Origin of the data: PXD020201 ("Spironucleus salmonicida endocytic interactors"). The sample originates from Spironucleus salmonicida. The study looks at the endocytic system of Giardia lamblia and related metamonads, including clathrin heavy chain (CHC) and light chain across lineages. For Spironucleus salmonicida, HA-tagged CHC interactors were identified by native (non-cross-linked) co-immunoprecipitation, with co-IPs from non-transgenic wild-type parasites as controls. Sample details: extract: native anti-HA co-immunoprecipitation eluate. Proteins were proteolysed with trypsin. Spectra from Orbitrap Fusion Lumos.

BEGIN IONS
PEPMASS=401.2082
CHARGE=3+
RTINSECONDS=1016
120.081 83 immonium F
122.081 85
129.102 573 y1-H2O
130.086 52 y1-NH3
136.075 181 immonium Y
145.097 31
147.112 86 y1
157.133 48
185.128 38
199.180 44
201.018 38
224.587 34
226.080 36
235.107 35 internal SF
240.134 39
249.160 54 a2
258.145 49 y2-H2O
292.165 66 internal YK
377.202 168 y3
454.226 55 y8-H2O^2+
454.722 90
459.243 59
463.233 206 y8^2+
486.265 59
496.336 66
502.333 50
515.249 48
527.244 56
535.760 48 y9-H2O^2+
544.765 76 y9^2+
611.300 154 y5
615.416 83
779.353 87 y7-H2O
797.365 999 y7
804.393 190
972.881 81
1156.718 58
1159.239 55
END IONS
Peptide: IYKGESFTEK (99%)
PTMs: none | Elemental formula: C55H84N12O18 | Mass error: +0.1 ppm | Matched intensity: 70% | Bonds covered: 6 of 9 | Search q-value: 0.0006 | Observed mass: 1200.603 Da | Residues whose order the peaks leave open: G4-E5, S6-F7, T8-E9